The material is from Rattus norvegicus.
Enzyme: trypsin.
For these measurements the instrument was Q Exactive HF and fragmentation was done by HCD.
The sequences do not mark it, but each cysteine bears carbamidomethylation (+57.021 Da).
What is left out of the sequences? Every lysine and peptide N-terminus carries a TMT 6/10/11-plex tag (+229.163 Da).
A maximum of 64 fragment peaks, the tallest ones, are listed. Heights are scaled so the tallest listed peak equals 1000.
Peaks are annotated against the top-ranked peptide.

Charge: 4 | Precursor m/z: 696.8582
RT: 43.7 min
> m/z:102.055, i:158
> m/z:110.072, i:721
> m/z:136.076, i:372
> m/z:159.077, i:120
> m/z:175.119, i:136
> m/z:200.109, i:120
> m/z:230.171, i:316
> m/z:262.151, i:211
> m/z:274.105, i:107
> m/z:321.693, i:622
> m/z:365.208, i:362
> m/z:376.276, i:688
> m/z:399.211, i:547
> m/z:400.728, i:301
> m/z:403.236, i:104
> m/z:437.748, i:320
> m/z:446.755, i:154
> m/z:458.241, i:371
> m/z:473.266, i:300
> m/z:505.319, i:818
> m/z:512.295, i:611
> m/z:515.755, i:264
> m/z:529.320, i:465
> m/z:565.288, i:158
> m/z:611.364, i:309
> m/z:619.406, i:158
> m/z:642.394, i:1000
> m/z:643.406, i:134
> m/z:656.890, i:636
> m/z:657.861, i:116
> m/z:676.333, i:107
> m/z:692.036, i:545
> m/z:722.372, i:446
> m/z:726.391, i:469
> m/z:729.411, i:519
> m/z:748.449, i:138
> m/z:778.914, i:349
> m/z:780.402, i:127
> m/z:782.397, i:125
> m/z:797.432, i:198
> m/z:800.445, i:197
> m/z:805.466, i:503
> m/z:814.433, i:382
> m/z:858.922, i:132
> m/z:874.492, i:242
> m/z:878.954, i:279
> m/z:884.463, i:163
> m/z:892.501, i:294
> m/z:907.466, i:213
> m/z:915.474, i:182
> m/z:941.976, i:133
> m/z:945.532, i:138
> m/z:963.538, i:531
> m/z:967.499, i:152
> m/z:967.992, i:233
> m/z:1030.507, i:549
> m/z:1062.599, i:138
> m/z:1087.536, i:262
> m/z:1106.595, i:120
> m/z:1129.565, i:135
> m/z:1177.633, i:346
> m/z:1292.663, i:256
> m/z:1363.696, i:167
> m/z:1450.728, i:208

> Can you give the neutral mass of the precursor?
Take the m/z, subtract 1.00728, multiply what remains by 4, and you get 2783.404 Da.

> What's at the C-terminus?
R = arginine.

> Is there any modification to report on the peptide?
No modifications to list.

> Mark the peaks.
* 102.055 = imm E
* 110.072 = imm H
* 136.076 = imm Y
* 175.119 = y1
* 200.109 = y3^2
* 230.171 = intact tag
* 262.151 = y2
* 274.105 = EGS internal
* 399.211 = y3
* 512.295 = y4
* 611.364 = y5
* 619.406 = b3
* 722.372 = b11^2
* 726.391 = y6
* 748.449 = b4
* 778.914 = b12^2
* 780.402 = y7-NH3
* 797.432 = y7
* 805.466 = b5
* 814.433 = b13^2
* 878.954 = b14^2
* 884.463 = y8
* 907.466 = b15^2
* 941.976 = b16-H2O^2
* 1087.536 = b19^2
* 1106.595 = b8
* 1177.633 = b9

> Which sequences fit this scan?
YLLEGTAEAHELAEGSSADVLHSR
Match probability: 99%

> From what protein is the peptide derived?
Vacuolar protein sorting 13 homolog C (Vps13c, A0A8I5ZMR7), residues 2654 to 2677.